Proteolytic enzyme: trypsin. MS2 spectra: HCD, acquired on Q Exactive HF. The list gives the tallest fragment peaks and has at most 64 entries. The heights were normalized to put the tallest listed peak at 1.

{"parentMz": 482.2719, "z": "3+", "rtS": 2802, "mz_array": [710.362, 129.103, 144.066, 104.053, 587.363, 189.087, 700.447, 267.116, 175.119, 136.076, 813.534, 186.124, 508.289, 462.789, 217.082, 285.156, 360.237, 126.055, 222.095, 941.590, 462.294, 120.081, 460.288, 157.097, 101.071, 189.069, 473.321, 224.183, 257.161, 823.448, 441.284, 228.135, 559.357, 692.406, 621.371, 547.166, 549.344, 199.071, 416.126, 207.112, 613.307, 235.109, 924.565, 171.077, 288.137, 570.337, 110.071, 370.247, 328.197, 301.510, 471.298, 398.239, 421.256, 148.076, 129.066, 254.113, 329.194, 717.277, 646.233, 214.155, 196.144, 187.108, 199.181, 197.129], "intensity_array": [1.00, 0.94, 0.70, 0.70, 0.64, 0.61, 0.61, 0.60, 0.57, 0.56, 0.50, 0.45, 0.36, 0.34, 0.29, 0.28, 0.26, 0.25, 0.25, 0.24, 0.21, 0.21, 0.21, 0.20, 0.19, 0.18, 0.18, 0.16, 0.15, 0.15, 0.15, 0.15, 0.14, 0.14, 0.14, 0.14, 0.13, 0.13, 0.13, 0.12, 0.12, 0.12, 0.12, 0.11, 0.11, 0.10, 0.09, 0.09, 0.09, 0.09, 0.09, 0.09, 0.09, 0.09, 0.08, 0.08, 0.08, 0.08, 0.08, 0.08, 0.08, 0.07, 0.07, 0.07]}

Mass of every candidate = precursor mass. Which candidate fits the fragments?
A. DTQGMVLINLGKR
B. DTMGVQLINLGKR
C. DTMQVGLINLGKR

B: DTMGVQLINLGKR. The matched b and y ions number 7 for A, 10 for B and 8 for C.

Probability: 0.99
Fragment matches:
175.12	y1 +R
360.24	y3 +GK
473.32	y4 +L
587.36	y5 +N
700.45	y6 +I
813.53	y7 +L
941.59	y8 +Q
471.30	y8^2
549.34	y10^2 +GV
217.08	b2 +DT
570.34	y5-NH3
924.57	y8-NH3
462.79	y8-NH3^2
199.07	b2-H2O
189.09	a2
285.16	int. GVQ
288.14	int. MGV
398.24	int. GVQL
101.07	Imm-Q
104.05	Imm-M